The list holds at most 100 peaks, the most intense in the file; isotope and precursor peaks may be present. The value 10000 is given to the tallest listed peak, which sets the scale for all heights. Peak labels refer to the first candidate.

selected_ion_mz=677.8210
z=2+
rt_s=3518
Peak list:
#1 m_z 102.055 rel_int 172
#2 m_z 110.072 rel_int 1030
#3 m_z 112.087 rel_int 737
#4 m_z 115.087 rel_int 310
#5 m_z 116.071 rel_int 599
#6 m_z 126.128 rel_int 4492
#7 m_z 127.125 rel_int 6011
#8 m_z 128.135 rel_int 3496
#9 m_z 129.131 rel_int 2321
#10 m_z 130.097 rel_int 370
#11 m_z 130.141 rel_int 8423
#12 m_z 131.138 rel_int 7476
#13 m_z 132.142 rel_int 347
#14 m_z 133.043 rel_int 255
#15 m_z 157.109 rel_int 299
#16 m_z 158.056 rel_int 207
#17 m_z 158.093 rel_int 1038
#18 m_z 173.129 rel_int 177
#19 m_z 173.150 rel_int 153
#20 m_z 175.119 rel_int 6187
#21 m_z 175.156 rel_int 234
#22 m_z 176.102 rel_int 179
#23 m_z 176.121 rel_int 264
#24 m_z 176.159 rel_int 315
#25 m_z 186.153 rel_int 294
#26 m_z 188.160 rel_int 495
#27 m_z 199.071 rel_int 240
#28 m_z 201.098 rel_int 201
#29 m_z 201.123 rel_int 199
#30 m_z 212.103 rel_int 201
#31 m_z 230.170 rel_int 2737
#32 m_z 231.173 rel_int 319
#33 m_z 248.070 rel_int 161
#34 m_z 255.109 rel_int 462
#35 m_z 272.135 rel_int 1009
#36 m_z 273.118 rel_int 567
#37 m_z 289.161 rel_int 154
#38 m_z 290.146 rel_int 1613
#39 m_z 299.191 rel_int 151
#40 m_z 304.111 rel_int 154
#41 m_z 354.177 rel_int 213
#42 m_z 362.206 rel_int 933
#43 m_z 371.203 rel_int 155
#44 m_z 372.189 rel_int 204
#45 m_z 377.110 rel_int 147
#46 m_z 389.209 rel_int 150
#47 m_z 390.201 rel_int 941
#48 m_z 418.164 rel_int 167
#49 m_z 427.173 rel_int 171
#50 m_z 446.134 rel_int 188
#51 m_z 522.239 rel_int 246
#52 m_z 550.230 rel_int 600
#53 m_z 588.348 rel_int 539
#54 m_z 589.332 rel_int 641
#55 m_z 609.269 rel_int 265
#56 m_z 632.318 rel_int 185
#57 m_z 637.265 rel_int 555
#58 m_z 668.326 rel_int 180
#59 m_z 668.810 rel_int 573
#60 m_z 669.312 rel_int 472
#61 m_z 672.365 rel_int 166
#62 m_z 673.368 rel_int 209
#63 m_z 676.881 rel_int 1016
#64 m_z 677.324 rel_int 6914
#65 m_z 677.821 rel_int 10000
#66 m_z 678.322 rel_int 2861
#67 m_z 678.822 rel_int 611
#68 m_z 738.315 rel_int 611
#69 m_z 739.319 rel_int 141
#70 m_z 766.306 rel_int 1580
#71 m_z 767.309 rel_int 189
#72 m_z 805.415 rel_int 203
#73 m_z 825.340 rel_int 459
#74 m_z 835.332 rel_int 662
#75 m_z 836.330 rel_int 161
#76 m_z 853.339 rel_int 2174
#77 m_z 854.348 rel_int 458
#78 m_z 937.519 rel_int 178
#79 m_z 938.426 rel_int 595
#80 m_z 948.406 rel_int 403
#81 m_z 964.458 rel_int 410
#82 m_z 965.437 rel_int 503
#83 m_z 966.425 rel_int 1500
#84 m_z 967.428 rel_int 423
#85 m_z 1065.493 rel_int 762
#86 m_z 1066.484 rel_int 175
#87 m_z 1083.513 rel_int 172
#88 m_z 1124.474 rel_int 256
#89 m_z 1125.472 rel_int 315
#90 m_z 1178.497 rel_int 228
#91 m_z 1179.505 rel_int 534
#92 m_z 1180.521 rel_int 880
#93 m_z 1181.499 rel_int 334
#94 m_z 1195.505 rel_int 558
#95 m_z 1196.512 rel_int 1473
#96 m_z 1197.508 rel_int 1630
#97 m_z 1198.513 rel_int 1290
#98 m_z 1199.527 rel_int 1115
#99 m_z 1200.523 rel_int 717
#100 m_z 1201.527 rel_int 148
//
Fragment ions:
mz,ion
102.055,Imm-E
112.087,Imm-R-17
126.128,reporter ion
127.125,reporter ion
128.135,reporter ion
129.131,reporter ion
130.141,reporter ion
131.138,reporter ion
132.142,reporter ion 13C
133.043,Imm-C(cam)
157.109,y1-18
158.093,y1-17
173.129,int. SL-28
175.119,y1
176.121,y1 13C
201.123,int. SL
230.170,whole tag
231.173,whole tag 13C
248.070,int. C(+57.02)S
272.135,y2-18
273.118,y2-17
290.146,y2
362.206,a1
371.203,y3-18
372.189,y3-17
377.110,int. C(+57.02)SE
390.201,b1
522.239,a2
550.230,b2
589.332,y5
609.269,a3
637.265,b3
668.810,prec-18^2
669.312,prec-18^2 13C
677.821,prec^2
678.322,prec^2 13C
678.822,prec^2 13C2
738.315,a4
739.319,a4 13C
766.306,b4
767.309,b4 13C
825.340,a5
835.332,b5-18
836.330,b5-18 13C
853.339,b5
854.348,b5 13C
938.426,a6
948.406,b6-18
965.437,y8
966.425,b6
967.428,b6 13C
1065.493,b7
1180.521,b8
Likeliest peptide: (+229.16)-C(+57.02)C(+57.02)SESLVN(+0.98)R, 0.99
PTMs: a TMT 6/10/11-plex tag on the N-terminus, carbamidomethylation on C1, carbamidomethylation on C2 and deamidation on N8; Chemical formula: C50[13C]4H92N15[15N]O20S2; Bonds covered: 8 of 8; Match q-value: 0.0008; From protein: Albumin (ALB, P49822); Precursor neutral mass: 1353.627 Da

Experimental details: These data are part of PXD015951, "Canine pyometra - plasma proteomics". The sample was taken from Canis lupus familiaris. Protease used: trypsin. Instrument used: Q Exactive Plus.